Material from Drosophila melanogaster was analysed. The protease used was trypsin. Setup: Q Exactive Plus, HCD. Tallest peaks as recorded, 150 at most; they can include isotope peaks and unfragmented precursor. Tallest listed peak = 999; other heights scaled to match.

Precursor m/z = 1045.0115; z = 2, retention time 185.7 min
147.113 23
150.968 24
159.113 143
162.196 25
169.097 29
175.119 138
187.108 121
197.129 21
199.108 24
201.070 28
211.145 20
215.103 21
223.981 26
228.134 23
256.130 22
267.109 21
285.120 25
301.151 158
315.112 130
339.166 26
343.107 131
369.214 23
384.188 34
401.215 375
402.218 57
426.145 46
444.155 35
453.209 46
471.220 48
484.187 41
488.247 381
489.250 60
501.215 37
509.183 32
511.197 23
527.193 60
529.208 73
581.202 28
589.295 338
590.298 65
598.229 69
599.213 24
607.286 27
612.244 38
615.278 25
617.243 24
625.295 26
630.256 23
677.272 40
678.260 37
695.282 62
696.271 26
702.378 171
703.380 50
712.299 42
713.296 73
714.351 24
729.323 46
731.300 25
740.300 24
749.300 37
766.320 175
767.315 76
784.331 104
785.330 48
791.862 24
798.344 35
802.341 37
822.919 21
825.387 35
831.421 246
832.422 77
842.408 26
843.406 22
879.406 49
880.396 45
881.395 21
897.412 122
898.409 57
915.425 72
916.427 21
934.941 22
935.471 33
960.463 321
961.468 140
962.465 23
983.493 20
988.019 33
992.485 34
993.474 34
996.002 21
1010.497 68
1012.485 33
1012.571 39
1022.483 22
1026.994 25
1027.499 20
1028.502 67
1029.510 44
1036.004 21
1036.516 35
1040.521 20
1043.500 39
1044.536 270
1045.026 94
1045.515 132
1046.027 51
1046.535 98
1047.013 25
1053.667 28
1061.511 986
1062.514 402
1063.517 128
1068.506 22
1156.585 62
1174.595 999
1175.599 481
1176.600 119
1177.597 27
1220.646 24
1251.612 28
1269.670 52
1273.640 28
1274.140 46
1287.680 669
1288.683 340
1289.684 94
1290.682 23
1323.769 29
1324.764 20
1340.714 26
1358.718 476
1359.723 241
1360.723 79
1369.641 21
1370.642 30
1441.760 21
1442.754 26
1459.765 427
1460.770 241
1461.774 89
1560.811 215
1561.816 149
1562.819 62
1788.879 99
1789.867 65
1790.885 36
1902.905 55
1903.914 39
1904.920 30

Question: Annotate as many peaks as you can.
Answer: [(175.119, "y1+"), (401.215, "y3+"), (488.247, "y4+"), (589.295, "y5+"), (702.378, "y6+"), (831.421, "y7+"), (960.463, "y8+"), (1061.511, "y9+"), (1174.595, "y10+"), (1287.680, "y11+"), (1358.718, "y12+"), (1459.765, "y13+"), (1560.811, "y14+"), (1788.879, "y15+"), (1902.905, "y16+"), (187.108, "b2+"), (301.151, "b3+"), (529.208, "b4+"), (630.256, "b5+"), (731.300, "b6+"), (802.341, "b7+"), (915.425, "b8+"), (1028.502, "b9+"), (384.188, "y3-NH3+"), (471.220, "y4-NH3+"), (1156.585, "y10-H2O+"), (1269.670, "y11-H2O+"), (1340.714, "y12-H2O+"), (1441.760, "y13-H2O+"), (992.485, "y17-H2O++"), (169.097, "b2-H2O+"), (511.197, "b4-H2O+"), (612.244, "b5-H2O+"), (713.296, "b6-H2O+"), (784.331, "b7-H2O+"), (897.412, "b8-H2O+"), (1010.497, "b9-H2O+"), (1369.641, "b12-H2O+"), (159.113, "a2+"), (501.215, "a4+"), (1036.004, "precursor-H2O++"), (315.112, "int(NC(nem)-CO)"), (343.107, "int(NC(nem))"), (426.145, "int(NC(nem)T-H2O)"), (444.155, "int(NC(nem)T)"), (402.218, "y3+ 13C"), (489.250, "y4+ 13C"), (590.298, "y5+ 13C"), (703.380, "y6+ 13C"), (785.330, "b7-H2O+ 13C"), (832.422, "y7+ 13C"), (898.409, "b8-H2O+ 13C"), (916.427, "b8+ 13C"), (961.468, "y8+ 13C"), (962.465, "y8+ 13C2"), (1029.510, "b9+ 13C"), (1062.514, "y9+ 13C"), (1063.517, "y9+ 13C2"), (1175.599, "y10+ 13C"), (1176.600, "y10+ 13C2"), (1177.597, "y10+ 13C3"), (1288.683, "y11+ 13C"), (1289.684, "y11+ 13C2"), (1290.682, "y11+ 13C3"), (1359.723, "y12+ 13C"), (1360.723, "y12+ 13C2"), (1370.642, "b12-H2O+ 13C"), (1442.754, "y13-H2O+ 13C"), (1460.770, "y13+ 13C"), (1461.774, "y13+ 13C2"), (1561.816, "y14+ 13C"), (1562.819, "y14+ 13C2"), (1789.867, "y15+ 13C"), (1790.885, "y15+ 13C2"), (1903.914, "y16+ 13C"), (1904.920, "y16+ 13C2")]

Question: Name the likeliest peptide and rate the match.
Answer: SVNC(nem)TTALLTEEITSPER
Estimated confidence: confident